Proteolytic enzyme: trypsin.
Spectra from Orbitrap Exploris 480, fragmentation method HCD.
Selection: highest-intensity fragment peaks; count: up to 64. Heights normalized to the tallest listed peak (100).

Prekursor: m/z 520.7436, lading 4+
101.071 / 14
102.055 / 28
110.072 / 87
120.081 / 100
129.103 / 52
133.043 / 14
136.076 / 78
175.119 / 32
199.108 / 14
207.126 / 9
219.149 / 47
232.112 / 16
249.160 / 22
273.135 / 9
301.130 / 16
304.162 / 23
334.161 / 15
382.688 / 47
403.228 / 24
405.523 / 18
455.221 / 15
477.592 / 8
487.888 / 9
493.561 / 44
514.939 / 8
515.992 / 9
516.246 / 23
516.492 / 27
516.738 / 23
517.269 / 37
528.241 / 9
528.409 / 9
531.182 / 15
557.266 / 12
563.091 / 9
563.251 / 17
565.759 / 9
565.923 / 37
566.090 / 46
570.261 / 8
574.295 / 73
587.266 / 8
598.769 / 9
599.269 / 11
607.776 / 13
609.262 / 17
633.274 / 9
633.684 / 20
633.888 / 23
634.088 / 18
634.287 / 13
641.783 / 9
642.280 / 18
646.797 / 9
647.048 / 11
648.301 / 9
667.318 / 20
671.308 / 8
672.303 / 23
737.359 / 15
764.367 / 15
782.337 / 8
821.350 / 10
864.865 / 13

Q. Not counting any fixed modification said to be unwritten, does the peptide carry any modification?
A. None.

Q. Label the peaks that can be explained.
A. y1 +R at 175.119; y2 +E at 304.162; y3 +V at 403.228; y4 +N at 517.269; y5 +G at 574.295; y6 +Y at 737.359; y16^3 at 648.301; b2 +HY at 301.130; b4 +DD at 531.182; b8^3 at 334.161; b10^2 +VD at 607.776; b10^3 at 405.523; b11^2 +E at 672.303; y5-NH3 at 557.266; b10-NH3^2 at 599.269; a2 at 273.135; Imm-Q at 101.071; Imm-E at 102.055; Imm-H at 110.072; Imm-Y at 136.076

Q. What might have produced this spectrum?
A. HYDDQGRKVDEYGNVER
Estimated probability: 0.99

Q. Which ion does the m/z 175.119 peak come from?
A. That peak, m/z 175.119, is y1: the last residue (R), charge 1+.

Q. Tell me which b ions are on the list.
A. b2, b4, b8, b10 and b11.

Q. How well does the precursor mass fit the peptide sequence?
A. By calculation the m/z is 520.7424, which means an error of +2.3 ppm.